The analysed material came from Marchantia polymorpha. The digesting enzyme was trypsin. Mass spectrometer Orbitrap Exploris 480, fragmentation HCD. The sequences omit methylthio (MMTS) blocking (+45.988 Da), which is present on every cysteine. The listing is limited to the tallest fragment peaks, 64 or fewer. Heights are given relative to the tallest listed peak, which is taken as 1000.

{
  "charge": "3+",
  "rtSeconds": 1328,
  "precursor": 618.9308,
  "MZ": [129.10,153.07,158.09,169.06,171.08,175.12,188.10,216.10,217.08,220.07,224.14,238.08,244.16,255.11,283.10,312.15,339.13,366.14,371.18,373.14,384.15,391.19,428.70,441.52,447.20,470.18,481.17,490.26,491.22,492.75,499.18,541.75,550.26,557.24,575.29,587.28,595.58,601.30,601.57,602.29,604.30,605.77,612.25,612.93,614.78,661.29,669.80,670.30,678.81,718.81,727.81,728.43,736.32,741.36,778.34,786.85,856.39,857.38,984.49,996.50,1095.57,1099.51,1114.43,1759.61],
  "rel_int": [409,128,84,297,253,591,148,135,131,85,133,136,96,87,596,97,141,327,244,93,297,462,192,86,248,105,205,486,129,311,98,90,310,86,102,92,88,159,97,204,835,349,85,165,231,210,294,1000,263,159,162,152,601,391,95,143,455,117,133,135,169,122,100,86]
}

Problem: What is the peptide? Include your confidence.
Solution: [-17.0265]-QGNTDQEDKDHNVSER (99%)

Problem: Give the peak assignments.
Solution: 175.12 y1, 391.19 y3, 490.26 y4, 604.30 y5, 741.36 y6, 371.18 y6++, 856.39 y7, 428.70 y7++, 984.49 y8, 492.75 y8++, 1099.51 y9, 550.26 y9++, 614.78 y10++, 678.81 y11++, 736.32 y12++, 786.85 y13++, 169.06 b2, 283.10 b3, 384.15 b4, 499.18 b5, 1114.43 b10, 158.09 y1-NH3, 587.28 y5-NH3, 541.75 y9-NH3++, 605.77 y10-H2O++, 669.80 y11-H2O++, 670.30 y11-NH3++, 727.81 y12-NH3++, 778.34 y13-NH3++, 366.14 b4-H2O, 481.17 b5-H2O, 255.11 a3, 612.93 prec-H2O+++, 188.10 internal-NT-CO, 216.10 internal-NT, 217.08 internal-TD, 373.14 internal-DQE

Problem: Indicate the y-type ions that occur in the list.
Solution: y1, y3, y4, y5, y6, y7, y8, y9, y10, y11, y12 and y13.

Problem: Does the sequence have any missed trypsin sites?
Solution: n = 1; after K9.

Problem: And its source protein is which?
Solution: Histone deacetylation protein Rxt3 (AXG93_2817s1250, A0A176W2R6), residues 226 to 241 (shared; other genes: 1).